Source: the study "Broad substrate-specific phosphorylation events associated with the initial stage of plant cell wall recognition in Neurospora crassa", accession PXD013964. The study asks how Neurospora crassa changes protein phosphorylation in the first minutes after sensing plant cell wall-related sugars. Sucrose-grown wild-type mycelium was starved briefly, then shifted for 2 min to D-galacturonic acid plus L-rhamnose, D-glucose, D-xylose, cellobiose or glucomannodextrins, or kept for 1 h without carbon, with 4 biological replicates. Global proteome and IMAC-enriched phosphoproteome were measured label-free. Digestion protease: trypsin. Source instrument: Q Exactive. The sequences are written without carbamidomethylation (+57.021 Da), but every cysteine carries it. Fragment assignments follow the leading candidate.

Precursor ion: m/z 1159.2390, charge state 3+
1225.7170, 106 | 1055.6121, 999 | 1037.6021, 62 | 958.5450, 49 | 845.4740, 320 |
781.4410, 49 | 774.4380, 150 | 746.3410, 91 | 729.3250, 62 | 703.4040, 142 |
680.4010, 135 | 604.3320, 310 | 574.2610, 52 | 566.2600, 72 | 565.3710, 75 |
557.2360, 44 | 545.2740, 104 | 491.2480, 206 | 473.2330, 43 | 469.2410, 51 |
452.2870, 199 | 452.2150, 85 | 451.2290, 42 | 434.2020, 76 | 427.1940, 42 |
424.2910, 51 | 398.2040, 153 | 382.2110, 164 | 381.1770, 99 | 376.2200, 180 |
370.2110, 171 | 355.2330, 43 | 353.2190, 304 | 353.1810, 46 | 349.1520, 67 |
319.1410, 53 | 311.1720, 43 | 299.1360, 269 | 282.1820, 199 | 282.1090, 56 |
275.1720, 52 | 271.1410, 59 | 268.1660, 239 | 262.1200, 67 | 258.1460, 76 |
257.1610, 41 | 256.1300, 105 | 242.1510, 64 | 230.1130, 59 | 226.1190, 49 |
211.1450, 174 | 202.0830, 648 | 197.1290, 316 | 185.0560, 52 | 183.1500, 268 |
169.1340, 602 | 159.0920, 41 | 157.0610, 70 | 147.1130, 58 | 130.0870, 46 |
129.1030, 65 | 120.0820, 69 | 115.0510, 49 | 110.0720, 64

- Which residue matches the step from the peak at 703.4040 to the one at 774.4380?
  The separation is 71.0340, consistent with alanine (A) at residue mass 71.0371.

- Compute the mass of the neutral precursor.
  First m/z − 1.00728, then × 3: 3474.695 Da.

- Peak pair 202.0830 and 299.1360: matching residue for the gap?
  That is a gap of 97.0530, so it matches proline (P) (residue mass 97.0528).

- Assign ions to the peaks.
  y1 at 147.1130 | y2 at 275.1720 | y3 at 376.2200 | y4 at 491.2480 | y5 at 604.3320 | y6 at 703.4040 | y7 at 774.4380 | y8 at 845.4740 | y10 at 1055.6121 | y12 at 1225.7170 | b2 at 202.0830 | b3 at 299.1360 | b4 at 398.2040 | b5 at 469.2410 | y1-H2O at 129.1030 | y1-NH3 at 130.0870 | y2-H2O at 257.1610 | y2-NH3 at 258.1460 | y4-H2O at 473.2330 | y10-H2O at 1037.6021 | b2-NH3 at 185.0560 | b3-NH3 at 282.1090 | b4-NH3 at 381.1770 | b5-H2O at 451.2290 | b5-NH3 at 452.2150 | b6-NH3 at 566.2600 | b7-NH3 at 729.3250 | a3 at 271.1410 | a4 at 370.2110 | internal-PV-CO at 169.1340 | internal-IP-CO at 183.1500 | internal-PV at 197.1290 | internal-IP at 211.1450 | internal-GPA at 226.1190 | internal-TQ at 230.1130 | internal-AAV at 242.1510 | internal-PAS at 256.1300 | internal-NF at 262.1200 | internal-PVA at 268.1660 | internal-PIA at 282.1820 | internal-NPV at 311.1720 | internal-NFG at 319.1410 | internal-ANY at 349.1520 | internal-PIAA at 353.2190 | internal-IAAV at 355.2330 | internal-NPVA at 382.2110 | internal-PIAAV at 452.2870 | internal-PVANY at 545.2740 | internal-PIAAVL at 565.3710 | internal-PASNFG at 574.2610 | immonium H at 110.0720 | immonium F at 120.0820 | immonium W at 159.0920

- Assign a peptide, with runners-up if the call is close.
  SNPVANYLCSTHFWGPASNFGIPIAAVLDTQK 0.99

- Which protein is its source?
  Mitochondrial pyruvate carrier (NCU08794, Q7RWX0), residues 14 to 45.

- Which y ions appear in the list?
  y1, y2, y3, y4, y5, y6, y7, y8, y10 and y12.

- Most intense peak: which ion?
  At m/z 1055.6121 the ion is y10, which denotes the last 10 residues (PIAAVLDTQK), charge 1+.